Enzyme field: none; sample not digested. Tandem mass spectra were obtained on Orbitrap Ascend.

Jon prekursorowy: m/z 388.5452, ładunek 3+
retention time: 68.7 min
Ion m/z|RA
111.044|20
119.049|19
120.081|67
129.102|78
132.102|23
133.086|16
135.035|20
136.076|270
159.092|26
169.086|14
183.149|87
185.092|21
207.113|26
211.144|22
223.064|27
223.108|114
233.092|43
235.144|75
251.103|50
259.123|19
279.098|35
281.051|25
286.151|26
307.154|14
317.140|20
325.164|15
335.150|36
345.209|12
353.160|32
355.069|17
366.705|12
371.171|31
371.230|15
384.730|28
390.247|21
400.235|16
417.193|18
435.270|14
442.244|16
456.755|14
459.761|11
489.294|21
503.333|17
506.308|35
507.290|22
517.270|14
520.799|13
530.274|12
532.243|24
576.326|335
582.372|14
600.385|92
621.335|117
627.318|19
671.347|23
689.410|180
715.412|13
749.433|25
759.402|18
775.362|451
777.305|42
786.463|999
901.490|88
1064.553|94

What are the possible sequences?
VYDPLSKRW (prob. 0.99)

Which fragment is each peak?
136.076 [Imm-Y], 159.092 [Imm-W], 183.149 [internal PL-CO], 211.144 [internal PL], 235.144 [a2], 251.103 [internal YD-CO], 279.098 [internal YD], 345.209 [y5 2+], 384.730 [y6-H2O 2+], 442.244 [y7-H2O 2+], 489.294 [y3], 576.326 [y4], 582.372 [internal PLSKR], 689.410 [y5], 786.463 [y6], 901.490 [y7], 1064.553 [y8]